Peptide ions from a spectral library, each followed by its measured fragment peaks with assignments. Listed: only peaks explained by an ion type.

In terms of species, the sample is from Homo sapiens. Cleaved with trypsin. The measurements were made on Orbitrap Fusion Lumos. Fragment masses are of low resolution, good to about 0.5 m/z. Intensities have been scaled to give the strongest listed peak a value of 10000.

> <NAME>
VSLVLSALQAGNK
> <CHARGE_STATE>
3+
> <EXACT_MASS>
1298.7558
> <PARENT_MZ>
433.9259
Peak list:
186.96(3810) [b2];
261.05(3366) [y2];
272.24(2969) [a3];
318.13(7510) [y3];
389.06(10000) [y4];
399.07(3423) [b4]
Match probability: 0.99